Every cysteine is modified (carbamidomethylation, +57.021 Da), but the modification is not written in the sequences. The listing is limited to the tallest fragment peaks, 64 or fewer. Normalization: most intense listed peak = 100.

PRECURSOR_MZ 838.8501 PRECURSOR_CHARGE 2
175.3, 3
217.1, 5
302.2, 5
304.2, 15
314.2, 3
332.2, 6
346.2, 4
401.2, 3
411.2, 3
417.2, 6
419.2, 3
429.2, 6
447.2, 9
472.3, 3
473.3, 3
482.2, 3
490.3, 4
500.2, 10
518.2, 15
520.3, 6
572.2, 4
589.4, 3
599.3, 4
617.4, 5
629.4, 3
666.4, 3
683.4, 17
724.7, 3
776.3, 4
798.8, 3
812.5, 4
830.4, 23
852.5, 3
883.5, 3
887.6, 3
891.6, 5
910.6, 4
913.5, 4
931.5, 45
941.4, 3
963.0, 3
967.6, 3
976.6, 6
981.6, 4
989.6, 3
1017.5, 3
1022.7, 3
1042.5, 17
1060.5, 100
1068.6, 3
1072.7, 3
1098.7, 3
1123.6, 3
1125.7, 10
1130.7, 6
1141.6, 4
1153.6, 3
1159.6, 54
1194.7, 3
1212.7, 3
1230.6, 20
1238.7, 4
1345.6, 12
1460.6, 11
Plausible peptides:
  TDDDAVETFYTDER (99%)
Mods: none; Molecular formula: C70H101N17O31; Cleavages seen: 10 of 13; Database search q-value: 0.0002; Stretches of unproven order: T1-D2, T11-E13
Fragment annotation: 175.3 = y1, 520.3 = y4, 683.4 = y5, 830.4 = y6, 931.5 = y7, 1060.5 = y8, 1159.6 = y9, 1230.6 = y10, 1345.6 = y11, 1460.6 = y12, 217.1 = b2, 332.2 = b3, 447.2 = b4, 518.2 = b5, 617.4 = b6, 401.2 = y3-H2O, 666.4 = y5-NH3, 812.5 = y6-H2O, 913.5 = y7-H2O, 1042.5 = y8-H2O, 1141.6 = y9-H2O, 1212.7 = y10-H2O, 314.2 = b3-H2O, 429.2 = b4-H2O, 500.2 = b5-H2O, 599.3 = b6-H2O, 976.6 = b9-H2O, 490.3 = a5, 589.4 = a6, 304.2 = y2 or a3

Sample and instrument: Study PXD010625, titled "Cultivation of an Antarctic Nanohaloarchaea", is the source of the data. Conditions of this sample: run type: fraction series; organism: Candidatus Nanohaloarchaeum antarcticus with Halorubrum lacusprofundi (enrichment co-culture); material: cells (whole cell protein extract); extract: SDS-PAGE gel slice, in-gel trypsin digest; fraction: gel slice below 52 kDa. For digestion, trypsin was used. Spectra from Orbitrap Fusion Lumos. Low-resolution MS/MS; allow 0.5 m/z on fragment masses.